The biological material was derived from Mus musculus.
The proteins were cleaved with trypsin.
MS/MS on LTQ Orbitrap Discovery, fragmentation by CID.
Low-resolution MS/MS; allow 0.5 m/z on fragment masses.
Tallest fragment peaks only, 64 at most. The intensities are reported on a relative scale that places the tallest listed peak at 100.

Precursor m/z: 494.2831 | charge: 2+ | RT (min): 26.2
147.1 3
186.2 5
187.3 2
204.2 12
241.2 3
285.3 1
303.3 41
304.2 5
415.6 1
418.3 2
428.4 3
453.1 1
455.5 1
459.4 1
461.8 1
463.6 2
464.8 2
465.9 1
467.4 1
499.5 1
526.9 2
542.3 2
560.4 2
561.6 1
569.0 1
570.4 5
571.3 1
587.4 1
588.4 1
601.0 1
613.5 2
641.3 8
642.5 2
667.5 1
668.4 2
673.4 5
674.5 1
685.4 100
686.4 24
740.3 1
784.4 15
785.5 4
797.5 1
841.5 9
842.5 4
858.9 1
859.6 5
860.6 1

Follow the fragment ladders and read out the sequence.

Given a precursor m/z of 494.2831 and a charge of 2+, the neutral mass equals 986.552 Da.

The y series goes from the C-terminus, and its starting value is water plus a proton (19.018):
y1 147.1: +128.1 = K/Q
y2 204.2: +57.1 = G
y3 303.3: +99.1 = V
y4 418.3: +115.0 = D
y(n) 673.4: +255.1 = a gap consistent with R + V
Interval from the last y ion to the full peptide (MH+): 314.2 = a gap consistent with K/Q + W

For the b series, read from the N-terminus and start from a proton (1.007):
b(n) 428.4: +427.4 = a stretch of undetermined residues
b(n) 570.4: +142.0 = maybe A + A
b(n) 685.4: +115.0 = D
b(n) 784.4: +99.0 = V
b(n) 841.5: +57.1 = G
Mass difference, last b ion to MH+ minus H2O: 128.0 = K/Q

The complement of y 673.4 lies 113.2 from b 428.4: L/I

Partial sequence: [gap 314.2]L[gap 142.0]DVG(K/Q). Leu and Ile weigh the same, so both are written L.

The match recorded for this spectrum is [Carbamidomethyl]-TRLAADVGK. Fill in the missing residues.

[Carbamidomethyl]-TR weighs 314.170, for the gap of 314.2.
AA weighs 142.074, for the gap of 142.0.
Total: 986.551 Da calculated, 986.552 Da from the precursor.

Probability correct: 0.85
Peak labels: 147.1 (y1+), 186.2 (y2-H2O+), 204.2 (y2+), 303.3 (y3+), 418.3 (y4+), 428.4 (b3+), 570.4 (b5+), 571.3 (b5+ M+1), 668.4 (b6-NH3+), 673.4 (y7+), 674.5 (y7+ M+1), 685.4 (b6+), 686.4 (b6+ M+1), 784.4 (b7+), 785.5 (b7+ M+1), 841.5 (b8+), 842.5 (b8+ M+1)